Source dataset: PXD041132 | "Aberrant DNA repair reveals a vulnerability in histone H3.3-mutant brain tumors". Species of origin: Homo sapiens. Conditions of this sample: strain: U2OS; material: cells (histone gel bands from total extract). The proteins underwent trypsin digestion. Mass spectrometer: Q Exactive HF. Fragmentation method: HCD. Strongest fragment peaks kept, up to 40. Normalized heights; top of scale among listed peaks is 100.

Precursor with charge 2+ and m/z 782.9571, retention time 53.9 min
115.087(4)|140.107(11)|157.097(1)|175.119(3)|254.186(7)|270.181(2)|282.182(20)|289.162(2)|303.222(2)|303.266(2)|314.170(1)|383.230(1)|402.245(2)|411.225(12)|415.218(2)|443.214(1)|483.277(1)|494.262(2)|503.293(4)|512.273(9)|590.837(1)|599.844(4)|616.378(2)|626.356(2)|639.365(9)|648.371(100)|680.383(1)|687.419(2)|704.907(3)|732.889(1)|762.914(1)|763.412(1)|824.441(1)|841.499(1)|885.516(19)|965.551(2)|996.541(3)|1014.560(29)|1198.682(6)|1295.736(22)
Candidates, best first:
  VGIPK(+56.03)ETPALTINR, 0.90
PTMs: propionylation on K5
Formula: C70H121N19O21
Precursor mass error: +0.8 ppm
Matched intensity: 89%
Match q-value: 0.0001
Precursor neutral mass: 1563.900 Da
Stretches of unproven order: V1-G2, T7-P8
Assignments:
y(11)++	648.371
y(9)	1014.560
y(11)	1295.736
PK(+56.03) internal	282.182
y(8)	885.516
PK(+56.03)E internal	411.225
y(11)-H2O++	639.365
PK(+56.03)ET internal	512.273
PK(+56.03)-CO internal	254.186
y(10)	1198.682
y(4)	503.293
y(10)++	599.844
y(12)++	704.907
y(9)-H2O	996.541
y(1)	175.119
K(+56.03)ET internal	415.218
y(6)	687.419
y(3)	402.245
b(3)	270.181
y(2)	289.162
y(5)	616.378
TPAL internal	383.230
K(+56.03)E internal	314.170
b(2)	157.097
y(10)-H2O++	590.837